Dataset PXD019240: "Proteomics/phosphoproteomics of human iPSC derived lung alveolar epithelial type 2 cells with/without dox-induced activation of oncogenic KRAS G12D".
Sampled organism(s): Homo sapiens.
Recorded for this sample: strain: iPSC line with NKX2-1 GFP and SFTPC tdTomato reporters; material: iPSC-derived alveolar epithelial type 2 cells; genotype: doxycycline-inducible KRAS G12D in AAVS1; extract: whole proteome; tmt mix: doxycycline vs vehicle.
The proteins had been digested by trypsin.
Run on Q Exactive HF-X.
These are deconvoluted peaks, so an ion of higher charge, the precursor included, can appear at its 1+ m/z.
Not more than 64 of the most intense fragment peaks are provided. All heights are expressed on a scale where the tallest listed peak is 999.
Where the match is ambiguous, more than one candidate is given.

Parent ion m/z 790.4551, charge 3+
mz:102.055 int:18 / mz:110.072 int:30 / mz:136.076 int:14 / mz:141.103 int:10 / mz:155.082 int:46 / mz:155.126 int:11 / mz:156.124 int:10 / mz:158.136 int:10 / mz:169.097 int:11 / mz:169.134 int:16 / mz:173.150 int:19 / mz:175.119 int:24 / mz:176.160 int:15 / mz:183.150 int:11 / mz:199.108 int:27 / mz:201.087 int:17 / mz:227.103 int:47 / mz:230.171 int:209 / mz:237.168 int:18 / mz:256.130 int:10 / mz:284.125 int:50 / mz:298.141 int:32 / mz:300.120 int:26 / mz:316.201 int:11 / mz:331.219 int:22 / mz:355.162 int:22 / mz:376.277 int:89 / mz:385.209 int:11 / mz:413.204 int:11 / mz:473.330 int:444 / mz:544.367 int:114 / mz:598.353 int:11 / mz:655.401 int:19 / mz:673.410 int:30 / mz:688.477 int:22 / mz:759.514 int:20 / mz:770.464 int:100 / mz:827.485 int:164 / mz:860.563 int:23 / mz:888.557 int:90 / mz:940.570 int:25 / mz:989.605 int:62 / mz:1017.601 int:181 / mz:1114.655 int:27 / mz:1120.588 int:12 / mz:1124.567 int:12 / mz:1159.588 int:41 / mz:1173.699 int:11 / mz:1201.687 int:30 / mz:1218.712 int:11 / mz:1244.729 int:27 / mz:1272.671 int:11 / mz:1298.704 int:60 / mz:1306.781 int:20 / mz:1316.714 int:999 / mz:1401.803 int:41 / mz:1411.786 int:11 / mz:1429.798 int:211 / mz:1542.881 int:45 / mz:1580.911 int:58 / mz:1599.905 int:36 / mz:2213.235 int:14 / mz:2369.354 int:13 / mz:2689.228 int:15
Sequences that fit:
1) (+229.16)-TK(+229.16)AEEPSDLIGPEAPK(+229.16) 99%
Mods: a TMT 6/10/11-plex tag on the N-terminus, a TMT 6/10/11-plex tag on K2 and a TMT 6/10/11-plex tag on K16 | Error: -1.0 ppm | Explained intensity: 89% | Bonds covered: 15 of 15 | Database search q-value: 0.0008 | Protein: NF-kappa-B-activating protein (NKAP, Q8N5F7) | Precursor neutral mass: 2368.343 Da | Stretches of unproven order: none
What each peak is: 102.06 imm. E, 141.10 AP-CO internal, 155.08 GP internal, 169.10 AP internal, 199.11 EP-CO internal, 201.09 AE internal, 227.10 EP internal, 230.17 tag ion, 237.17 y2^2, 284.13 GPE internal, 298.14 PEA internal, 300.12 PSD internal, 331.22 b1, 355.16 GPEA internal, 376.28 y1, 413.20 PSDL internal, 473.33 y2, 544.37 y3, 655.40 y4-H2O, 673.41 y4, 688.48 b2, 759.51 b3, 770.46 y5, 827.49 y6, 860.56 a4, 888.56 b4, 940.57 y7, 989.61 a5, 1017.60 b5, 1114.66 b6, 1173.70 a7, 1201.69 b7, 1298.70 b8-H2O, 1316.71 b8, 1401.80 a9, 1411.79 b9-H2O, 1429.80 b9, 1542.88 b10, 1599.91 b11, 2369.35 precursor